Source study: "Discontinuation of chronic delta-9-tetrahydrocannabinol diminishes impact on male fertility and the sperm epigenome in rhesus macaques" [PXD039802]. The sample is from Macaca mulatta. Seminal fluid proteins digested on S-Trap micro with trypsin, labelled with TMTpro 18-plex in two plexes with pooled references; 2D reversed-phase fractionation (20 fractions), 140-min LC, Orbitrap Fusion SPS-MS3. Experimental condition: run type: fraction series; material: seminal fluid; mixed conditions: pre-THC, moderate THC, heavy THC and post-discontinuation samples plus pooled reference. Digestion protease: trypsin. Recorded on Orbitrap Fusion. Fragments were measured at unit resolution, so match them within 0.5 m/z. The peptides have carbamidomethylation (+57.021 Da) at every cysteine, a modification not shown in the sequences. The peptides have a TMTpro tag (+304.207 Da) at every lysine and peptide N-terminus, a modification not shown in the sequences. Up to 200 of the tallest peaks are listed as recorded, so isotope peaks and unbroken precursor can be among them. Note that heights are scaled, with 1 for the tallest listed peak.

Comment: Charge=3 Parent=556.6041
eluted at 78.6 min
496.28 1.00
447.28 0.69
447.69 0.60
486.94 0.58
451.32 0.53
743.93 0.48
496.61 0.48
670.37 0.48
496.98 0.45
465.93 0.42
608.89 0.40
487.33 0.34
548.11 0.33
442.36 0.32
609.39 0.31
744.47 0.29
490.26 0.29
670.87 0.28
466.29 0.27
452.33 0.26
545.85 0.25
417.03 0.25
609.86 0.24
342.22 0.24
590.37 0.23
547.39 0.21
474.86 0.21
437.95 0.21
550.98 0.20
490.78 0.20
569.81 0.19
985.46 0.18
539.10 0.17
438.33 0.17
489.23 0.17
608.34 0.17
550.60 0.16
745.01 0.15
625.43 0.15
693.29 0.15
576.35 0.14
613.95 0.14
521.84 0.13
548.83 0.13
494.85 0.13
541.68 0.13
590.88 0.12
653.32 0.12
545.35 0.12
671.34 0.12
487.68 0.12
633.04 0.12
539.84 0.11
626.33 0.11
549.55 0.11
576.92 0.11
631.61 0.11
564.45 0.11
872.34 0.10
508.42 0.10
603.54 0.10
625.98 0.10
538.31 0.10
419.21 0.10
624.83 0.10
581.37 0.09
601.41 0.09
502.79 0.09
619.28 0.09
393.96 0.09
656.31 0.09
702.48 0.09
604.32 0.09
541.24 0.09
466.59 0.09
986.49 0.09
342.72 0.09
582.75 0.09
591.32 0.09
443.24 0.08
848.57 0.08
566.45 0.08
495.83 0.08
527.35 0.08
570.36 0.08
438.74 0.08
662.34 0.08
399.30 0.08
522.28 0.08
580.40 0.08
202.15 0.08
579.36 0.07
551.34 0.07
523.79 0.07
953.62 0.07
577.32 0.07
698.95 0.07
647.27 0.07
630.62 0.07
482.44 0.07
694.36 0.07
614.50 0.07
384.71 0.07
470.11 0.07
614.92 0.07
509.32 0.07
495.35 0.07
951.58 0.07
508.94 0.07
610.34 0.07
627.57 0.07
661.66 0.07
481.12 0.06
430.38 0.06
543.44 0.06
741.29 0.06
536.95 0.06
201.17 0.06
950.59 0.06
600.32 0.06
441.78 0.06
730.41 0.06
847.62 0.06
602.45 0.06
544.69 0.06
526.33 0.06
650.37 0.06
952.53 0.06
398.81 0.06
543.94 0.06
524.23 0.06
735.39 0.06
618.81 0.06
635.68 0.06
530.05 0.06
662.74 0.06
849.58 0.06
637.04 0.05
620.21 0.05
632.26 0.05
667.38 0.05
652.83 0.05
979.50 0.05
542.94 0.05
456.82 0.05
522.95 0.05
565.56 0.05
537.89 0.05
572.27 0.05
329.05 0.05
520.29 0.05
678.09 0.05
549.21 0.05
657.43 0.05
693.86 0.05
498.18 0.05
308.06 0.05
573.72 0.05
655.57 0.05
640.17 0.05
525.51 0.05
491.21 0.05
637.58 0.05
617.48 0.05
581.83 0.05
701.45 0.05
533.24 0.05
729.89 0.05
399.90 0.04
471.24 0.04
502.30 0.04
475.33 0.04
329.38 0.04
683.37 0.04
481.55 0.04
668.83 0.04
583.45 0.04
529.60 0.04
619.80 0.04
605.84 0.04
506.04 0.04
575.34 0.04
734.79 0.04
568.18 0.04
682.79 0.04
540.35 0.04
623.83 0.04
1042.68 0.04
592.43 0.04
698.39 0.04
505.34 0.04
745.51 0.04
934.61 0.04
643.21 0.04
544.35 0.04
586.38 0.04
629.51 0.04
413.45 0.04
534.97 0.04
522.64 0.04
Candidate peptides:
- HLQIMDHCFY (0.75)
Peak assignments:
489.23 y3+
741.29 y5+
872.34 y6+
985.46 y7+
613.95 y9++
442.36 b1+
683.37 b3+
342.22 b3++
521.84 b6++
590.37 b7++
670.37 b8++
447.28 b8+++
743.93 b9++
496.28 b9+++
527.35 a2+
443.24 b1+ isotope
986.49 y7+ isotope